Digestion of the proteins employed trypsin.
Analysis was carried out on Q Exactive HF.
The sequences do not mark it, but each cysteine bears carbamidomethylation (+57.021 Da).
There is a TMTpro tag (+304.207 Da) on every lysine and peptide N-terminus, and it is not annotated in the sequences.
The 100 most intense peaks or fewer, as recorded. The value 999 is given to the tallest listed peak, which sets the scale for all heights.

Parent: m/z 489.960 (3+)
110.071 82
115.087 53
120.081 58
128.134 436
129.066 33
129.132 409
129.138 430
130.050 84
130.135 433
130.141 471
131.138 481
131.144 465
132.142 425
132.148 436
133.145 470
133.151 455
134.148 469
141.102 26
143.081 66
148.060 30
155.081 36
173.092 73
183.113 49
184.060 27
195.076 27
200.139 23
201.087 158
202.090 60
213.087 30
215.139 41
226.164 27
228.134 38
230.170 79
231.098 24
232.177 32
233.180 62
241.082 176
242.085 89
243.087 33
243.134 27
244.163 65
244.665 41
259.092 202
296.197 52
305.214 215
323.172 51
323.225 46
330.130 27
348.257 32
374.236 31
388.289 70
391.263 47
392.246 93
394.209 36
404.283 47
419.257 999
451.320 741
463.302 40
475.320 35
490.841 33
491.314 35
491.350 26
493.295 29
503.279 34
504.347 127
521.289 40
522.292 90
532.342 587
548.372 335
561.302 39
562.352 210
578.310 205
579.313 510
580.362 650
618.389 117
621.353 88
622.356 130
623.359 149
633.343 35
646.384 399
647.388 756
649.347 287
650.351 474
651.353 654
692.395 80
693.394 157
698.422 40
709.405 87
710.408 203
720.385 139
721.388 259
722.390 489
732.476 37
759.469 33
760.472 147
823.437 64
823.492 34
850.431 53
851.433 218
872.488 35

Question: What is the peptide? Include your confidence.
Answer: NLNLEEK (0.95)

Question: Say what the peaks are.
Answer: b1 (419.257), y1 (451.320), y2 (580.362), b2 (532.342), reporter ion (131.138), reporter ion (130.141), reporter ion (133.145), reporter ion (134.148), reporter ion (131.144), reporter ion (133.151), reporter ion (128.134), reporter ion (132.148), reporter ion (130.135), reporter ion (129.138), reporter ion (132.142), reporter ion (129.132), b3 (646.384), whole tag (305.214), y2-H2O (562.352), a2 (504.347), a3 (618.389), y3 (709.405), a1 (391.263), b4 (759.469), y1^2+ (226.164)

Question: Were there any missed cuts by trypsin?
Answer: Count: 0.

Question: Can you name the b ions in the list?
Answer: b1, b2, b3 and b4.

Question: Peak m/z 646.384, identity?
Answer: At m/z 646.384: b3, corresponding to the first 3 residues (NLN), charge 1+.

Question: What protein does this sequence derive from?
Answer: Dynactin subunit 1 (Dctn1, P28023), residues 446 to 452 (shared; other genes: 1).